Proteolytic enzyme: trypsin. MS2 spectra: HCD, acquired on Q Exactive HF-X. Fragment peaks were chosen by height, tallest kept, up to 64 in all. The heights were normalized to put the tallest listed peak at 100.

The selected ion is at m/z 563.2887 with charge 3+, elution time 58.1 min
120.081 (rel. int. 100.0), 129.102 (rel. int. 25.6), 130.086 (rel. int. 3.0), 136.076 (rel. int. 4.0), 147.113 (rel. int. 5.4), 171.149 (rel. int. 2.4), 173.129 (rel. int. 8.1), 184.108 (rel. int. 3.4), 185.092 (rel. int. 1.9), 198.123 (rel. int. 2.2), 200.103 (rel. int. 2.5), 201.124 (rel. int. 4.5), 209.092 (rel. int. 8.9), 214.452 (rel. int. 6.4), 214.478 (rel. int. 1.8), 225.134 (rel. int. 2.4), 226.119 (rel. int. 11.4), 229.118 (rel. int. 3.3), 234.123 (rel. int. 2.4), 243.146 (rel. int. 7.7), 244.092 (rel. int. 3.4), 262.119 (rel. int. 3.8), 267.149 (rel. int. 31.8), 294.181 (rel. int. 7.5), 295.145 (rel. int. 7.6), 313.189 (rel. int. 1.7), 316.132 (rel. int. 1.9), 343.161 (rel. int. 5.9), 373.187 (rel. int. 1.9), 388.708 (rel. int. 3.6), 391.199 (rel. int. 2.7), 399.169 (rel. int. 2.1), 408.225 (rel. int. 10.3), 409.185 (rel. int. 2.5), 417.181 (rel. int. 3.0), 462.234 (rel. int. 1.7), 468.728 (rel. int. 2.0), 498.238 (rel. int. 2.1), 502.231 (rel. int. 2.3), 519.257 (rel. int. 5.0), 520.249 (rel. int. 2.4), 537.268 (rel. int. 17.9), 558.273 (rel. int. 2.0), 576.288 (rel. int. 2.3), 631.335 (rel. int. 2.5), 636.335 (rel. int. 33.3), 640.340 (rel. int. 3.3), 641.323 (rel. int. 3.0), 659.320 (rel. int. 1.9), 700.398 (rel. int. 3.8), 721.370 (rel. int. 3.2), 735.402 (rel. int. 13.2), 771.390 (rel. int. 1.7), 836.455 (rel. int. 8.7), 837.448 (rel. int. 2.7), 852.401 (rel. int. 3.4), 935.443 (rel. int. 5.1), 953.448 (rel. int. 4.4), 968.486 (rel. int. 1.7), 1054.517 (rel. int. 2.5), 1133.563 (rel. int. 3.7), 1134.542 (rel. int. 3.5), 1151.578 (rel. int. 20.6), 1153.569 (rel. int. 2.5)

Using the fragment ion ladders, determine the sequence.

For the precursor at m/z 563.2887 in charge state 3+, the neutral mass is 1686.844 Da.

y series, read from the C-terminus, beginning at water plus a proton (19.018):
y1 147.113: +128.095 = K
y2 294.181: +147.068 = F
y3 408.225: +114.044 = N
y4 537.268: +129.043 = E
y5 636.335: +99.067 = V
y6 735.402: +99.067 = V
y7 836.455: +101.053 = T
y9 1054.517: +218.062 = perhaps A + M(+15.99), or M + S (order unknown)
Delta mass, final y ion to intact peptide (MH+): 633.33 = a stretch of undetermined residues

b ladder, read from the N-terminal end, beginning with a proton (1.007):
b2 295.145: +294.138 = a mass that would fit F + F
b3 409.185: +114.040 = N
b? 721.370: +312.185 = a mass that would fit R + R
b? 852.401: +131.031 = M
b? 953.448: +101.047 = T
b? 1151.578: +198.130 = a mass that would fit V + V

Given the precursor mass, the b ion at 409.185 and the y ion at 1054.517 break bonds that are 225.16 apart: perhaps K + P (order unknown)
Given the precursor mass, the b ion at 721.370 and the y ion at 1054.517 break bonds that are 87.03 apart: S

So far the sequence reads (294.138 Da)N(225.16 Da)SMTVVENFK, with masses in place of the unread parts.

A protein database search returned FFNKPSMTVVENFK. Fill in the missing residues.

294.138 Da is FF, whose residues add up to 294.137.
225.16 Da is KP, whose residues add up to 225.148.
Whole peptide: calculated 1686.844 Da, measured 1686.844.

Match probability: 99%
Identified fragments: 147.113 y1; 294.181 y2; 408.225 y3; 537.268 y4; 636.335 y5; 735.402 y6; 836.455 y7; 1054.517 y9; 640.340 y11(2+); 295.145 b2; 409.185 b3; 721.370 b6; 852.401 b7; 953.448 b8; 1151.578 b10; 576.288 b10(2+); 771.390 b13(2+); 129.102 y1-18; 130.086 y1-17; 391.199 y3-17; 519.257 y4-18; 1134.542 y10-17; 631.335 y11-18(2+); 520.249 b4-17; 935.443 b8-18; 1133.563 b10-18; 267.149 a2; 173.129 int. TV-28; 185.092 int. PS; 201.124 int. TV; 229.118 int. VE; 234.123 int. FN-28; 243.146 int. NK; 244.092 int. EN; 262.119 int. FN; 313.189 int. KPS; 316.132 int. PSM; 343.161 int. VEN; 417.181 int. PSMT; 120.081 imm(F)